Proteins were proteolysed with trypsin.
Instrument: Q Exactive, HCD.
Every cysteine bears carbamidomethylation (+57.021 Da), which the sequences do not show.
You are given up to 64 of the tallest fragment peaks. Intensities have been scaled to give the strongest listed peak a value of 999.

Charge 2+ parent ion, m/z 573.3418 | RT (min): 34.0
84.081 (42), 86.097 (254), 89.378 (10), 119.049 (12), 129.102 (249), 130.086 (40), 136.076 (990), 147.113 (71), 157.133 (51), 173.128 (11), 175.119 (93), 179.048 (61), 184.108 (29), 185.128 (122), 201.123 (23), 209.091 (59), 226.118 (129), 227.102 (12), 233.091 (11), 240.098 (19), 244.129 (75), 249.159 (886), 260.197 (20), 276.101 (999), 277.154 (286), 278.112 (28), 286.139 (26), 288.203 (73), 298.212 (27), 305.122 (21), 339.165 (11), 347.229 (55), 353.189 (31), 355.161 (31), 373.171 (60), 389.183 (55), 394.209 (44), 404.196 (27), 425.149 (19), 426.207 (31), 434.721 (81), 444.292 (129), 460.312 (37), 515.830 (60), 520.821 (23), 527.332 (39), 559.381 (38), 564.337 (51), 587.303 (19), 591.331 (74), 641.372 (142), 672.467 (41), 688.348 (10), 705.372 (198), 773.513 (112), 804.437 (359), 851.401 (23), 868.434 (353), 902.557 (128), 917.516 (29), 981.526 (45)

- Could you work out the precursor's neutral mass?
  1144.669 Da, found by subtracting 1.00728 from the m/z and multiplying the difference by 2.

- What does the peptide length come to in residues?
  Residue count: 10.

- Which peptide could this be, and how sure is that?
  DKETLVLSLK (99%)

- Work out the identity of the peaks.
  147.113: y1 | 260.197: y2 | 347.229: y3 | 460.312: y4 | 559.381: y5 | 672.467: y6 | 773.513: y7 | 902.557: y8 | 515.830: y9^2 | 244.129: b2 | 373.171: b3 | 587.303: b5 | 129.102: y1-H2O | 130.086: y1-NH3 | 226.118: b2-H2O | 227.102: b2-NH3 | 355.161: b3-H2O | 564.337: prec-H2O^2 | 84.081: K-NH3 immonium | 86.097: L/I immonium

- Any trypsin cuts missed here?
  missed=1; after K2.